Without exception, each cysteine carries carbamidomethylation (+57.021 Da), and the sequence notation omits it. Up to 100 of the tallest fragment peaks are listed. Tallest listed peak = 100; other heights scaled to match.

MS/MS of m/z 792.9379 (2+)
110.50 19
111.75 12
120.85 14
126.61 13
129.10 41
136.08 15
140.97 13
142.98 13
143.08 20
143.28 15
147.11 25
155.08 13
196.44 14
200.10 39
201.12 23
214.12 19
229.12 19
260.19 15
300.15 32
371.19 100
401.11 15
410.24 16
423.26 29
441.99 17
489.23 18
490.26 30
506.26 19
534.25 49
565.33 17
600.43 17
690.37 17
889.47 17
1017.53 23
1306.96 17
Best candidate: AAAQLLQAQSLTANGK, probability 90%
Formula: C67H117N21O23 | Theoretical neutral mass: 1583.8631 Da | Precursor error: -1.2 ppm | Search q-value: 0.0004 | Source protein: Septin (SEPTIN10, A0A671WNI0) | Organism: Sparus aurata | Neutral mass: 1583.861 Da | Order taken from the database: Q4-L6, A8-Q9, S10-L11, T12-G15
Identified fragments: 129.10 (y1-H2O); 143.08 (b2); 147.11 (y1); 214.12 (b3); 490.26 (y5); 690.37 (y7); 889.47 (y9); 1017.53 (y10)

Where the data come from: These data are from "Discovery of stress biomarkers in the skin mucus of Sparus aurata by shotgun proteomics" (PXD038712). Organism(s): Sparus aurata. Experimental condition: material: skin mucus; treatment: hypoxia. enzyme=trypsin. Note that the instrument was Q Exactive.